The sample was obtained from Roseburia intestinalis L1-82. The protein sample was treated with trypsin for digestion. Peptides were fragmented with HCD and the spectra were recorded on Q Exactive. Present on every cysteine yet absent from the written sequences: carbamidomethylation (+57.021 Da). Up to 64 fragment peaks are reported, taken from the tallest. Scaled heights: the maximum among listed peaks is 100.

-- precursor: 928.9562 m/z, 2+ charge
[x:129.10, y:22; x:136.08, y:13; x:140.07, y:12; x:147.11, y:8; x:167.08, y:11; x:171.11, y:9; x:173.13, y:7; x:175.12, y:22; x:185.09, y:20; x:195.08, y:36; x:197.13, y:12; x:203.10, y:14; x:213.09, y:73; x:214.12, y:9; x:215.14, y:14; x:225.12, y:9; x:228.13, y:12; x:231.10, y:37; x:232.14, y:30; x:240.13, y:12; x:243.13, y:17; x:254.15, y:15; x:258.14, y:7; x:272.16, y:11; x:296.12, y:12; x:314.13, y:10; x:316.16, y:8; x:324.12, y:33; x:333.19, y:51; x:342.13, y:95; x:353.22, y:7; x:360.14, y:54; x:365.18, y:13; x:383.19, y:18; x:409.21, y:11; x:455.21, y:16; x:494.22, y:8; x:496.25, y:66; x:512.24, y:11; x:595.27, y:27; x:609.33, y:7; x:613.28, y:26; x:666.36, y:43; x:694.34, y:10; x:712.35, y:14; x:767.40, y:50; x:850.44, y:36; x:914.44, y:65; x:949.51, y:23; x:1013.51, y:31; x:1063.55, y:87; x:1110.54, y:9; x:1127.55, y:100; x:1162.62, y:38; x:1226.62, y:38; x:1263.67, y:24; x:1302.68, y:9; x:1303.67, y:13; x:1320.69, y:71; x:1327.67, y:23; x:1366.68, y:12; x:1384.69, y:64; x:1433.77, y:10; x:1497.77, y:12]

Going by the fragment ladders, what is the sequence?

At charge 2+, a precursor m/z of 928.9562 gives a neutral mass of 1855.898 Da.

The y series is read from the C-terminus and starts from water plus a proton (19.018):
y1 175.12: +156.10 = R
y2 232.14: +57.02 = G
y3 333.19: +101.05 = T
y4 496.25: +163.06 = Y
y5 609.33: +113.08 = L/I
y6 666.36: +57.03 = G
y7 767.40: +101.04 = T
y8 914.44: +147.04 = M(+15.99)
y9 1013.51: +99.07 = V
y10 1127.55: +114.04 = N
y11 1226.62: +99.07 = V
y12 1327.67: +101.05 = T
y13 1384.69: +57.02 = G
y14 1497.77: +113.08 = L/I
Gap from the last y ion to MH+: 359.14 = residues left unassigned

b ions: N-terminus first, starting mass one proton (1.007):
b2 231.10: +230.09 = perhaps E + T, or M + V (order unknown)
b3 360.14: +129.04 = E

Result: [gap 230.09]ELGTVNVM[Oxidation]TGLYTGR, incomplete where a mass is shown. Mass does not tell L from I, so L stands for either.

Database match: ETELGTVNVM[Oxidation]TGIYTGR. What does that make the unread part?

ET weighs 230.090, for the gap of 230.09.
Peptide mass: 1855.899 Da (calculated).

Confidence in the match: 99%
Peak annotations:
1127.55 y10
342.13 b3-H2O
1063.55 y10-CH4SO
213.09 b2-H2O
1320.69 y13-CH4SO
496.25 y4
914.44 y8
1384.69 y13
360.14 b3
333.19 y3
767.40 y7
666.36 y6
1162.62 y11-CH4SO
1226.62 y11
231.10 b2
850.44 y8-CH4SO
1013.51 y9
232.14 y2
613.28 b6-H2O
1263.67 y12-CH4SO
1327.67 y12
949.51 y9-CH4SO
175.12 y1
243.13 int(EL)
455.21 b4-H2O
254.15 int(LGT-H2O)
712.35 b7-H2O
215.14 int(EL-CO)
203.10 a2
136.08 imm Y
1497.77 y14
1366.68 y13-H2O
240.13 int(GTV-H2O)
512.24 b5-H2O
272.16 int(LGT)
1433.77 y14-CH4SO
214.12 int(VN)
225.12 int(EL-H2O)
171.11 int(LG)
316.16 y3-NH3
258.14 int(GTV)
609.33 y5